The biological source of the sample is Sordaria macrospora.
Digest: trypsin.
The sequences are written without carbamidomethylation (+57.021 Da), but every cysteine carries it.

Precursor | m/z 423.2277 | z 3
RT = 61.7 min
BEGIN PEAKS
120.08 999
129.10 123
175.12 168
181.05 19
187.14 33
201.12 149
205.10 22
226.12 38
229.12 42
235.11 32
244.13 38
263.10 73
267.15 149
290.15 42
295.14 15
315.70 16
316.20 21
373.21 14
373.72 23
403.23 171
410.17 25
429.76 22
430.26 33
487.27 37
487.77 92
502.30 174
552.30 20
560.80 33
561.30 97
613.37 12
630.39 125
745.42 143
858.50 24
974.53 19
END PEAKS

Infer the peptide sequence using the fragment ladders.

The precursor ion at m/z 423.2277 carries charge 3+, so its neutral mass is 1266.661 Da.

y series read C-terminus first; origin at water plus a proton (19.018):
y1 175.12: +156.10 = R
y2 290.15: +115.03 = D
y3 403.23: +113.08 = L/I
y4 502.30: +99.07 = V
y5 630.39: +128.09 = K
y6 745.42: +115.03 = D
y7 858.50: +113.08 = L/I
How far from the last y ion to MH+? 409.17 = residues not identified by this step

Start at 1.007 (a proton) and follow the b series from the N-terminus:
b2 295.14: +294.13 = possibly F + F
b3 410.17: +115.03 = D

So far the sequence reads {294.13}DLDKVLDR, with masses in place of the unread parts. L = Leu or Ile.

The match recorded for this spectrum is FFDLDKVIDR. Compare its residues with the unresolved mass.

FF accounts for the 294.13 gap (calc. 294.137).
The peptide's calculated mass is 1266.661 Da.

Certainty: 0.99
Identified fragments:
m/z 120.08: imm. F
m/z 502.30: y4
m/z 403.23: y3
m/z 175.12: y1
m/z 267.15: a2
m/z 201.12: internal DL-28
m/z 745.42: y6
m/z 630.39: y5
m/z 263.10: internal FD
m/z 229.12: internal DL
m/z 290.15: y2
m/z 244.13: internal DK
m/z 487.27: y8^2
m/z 560.80: y9^2
m/z 235.11: internal FD-28
m/z 410.17: b3
m/z 858.50: y7
m/z 429.76: y7^2
m/z 315.70: y5^2
m/z 295.14: b2
m/z 373.21: y6^2
m/z 613.37: y5-17